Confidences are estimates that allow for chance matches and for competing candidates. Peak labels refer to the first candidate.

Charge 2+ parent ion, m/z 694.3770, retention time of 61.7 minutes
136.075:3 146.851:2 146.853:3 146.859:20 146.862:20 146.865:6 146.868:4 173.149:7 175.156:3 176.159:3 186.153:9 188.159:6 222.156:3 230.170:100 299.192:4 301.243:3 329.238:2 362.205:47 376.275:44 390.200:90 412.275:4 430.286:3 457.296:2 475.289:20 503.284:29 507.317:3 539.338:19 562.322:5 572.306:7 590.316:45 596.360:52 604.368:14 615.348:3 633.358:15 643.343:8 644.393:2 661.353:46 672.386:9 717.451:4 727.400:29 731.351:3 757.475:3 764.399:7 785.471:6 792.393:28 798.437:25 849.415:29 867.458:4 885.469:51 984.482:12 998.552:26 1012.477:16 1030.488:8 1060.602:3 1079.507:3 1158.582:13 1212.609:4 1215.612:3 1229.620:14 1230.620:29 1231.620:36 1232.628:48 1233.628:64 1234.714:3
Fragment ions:
230.170 → tag ion
390.200 → b1+
596.360 → y3+
885.469 → y6+
362.205 → a1+
661.353 → b4+
590.316 → b3+
376.275 → y1+
727.400 → y4+
503.284 → b2+
849.415 → b6+
792.393 → b5+
998.552 → y7+
798.437 → y5+
475.289 → a2+
539.338 → y2+
1012.477 → b7+
633.358 → a4+
984.482 → a7+
643.343 → b4-H2O+
572.306 → b3-H2O+
764.399 → a5+
562.322 → a3+
867.458 → y6-H2O+
136.075 → imm(Y)
Best hit: [TMT6plex]-C[Carbamidomethyl]ISAMGYK[TMT6plex] (99%)
Formula: C55[13C]8H104N12[15N]2O16S2
Monoisotopic mass: 1386.7405 Da
Measured neutral mass: 1386.739 Da

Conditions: Species listed for the study: Homo sapiens and Bos taurus. The study maps C-terminal cyclic imide post-translational modifications in proteins and tests whether the E3 ligase adaptor cereblon recognises them as degrons. Proteomes of tissues (red blood cells, bovine lens) and human cell lines were profiled by TMT-labelled quantitative proteomics to see how cereblon regulates these modifications globally. Sample details: strain: MM.1S; material: cells. The proteins had been digested by trypsin. The spectra come from Orbitrap Fusion Lumos, and fragmentation was by HCD.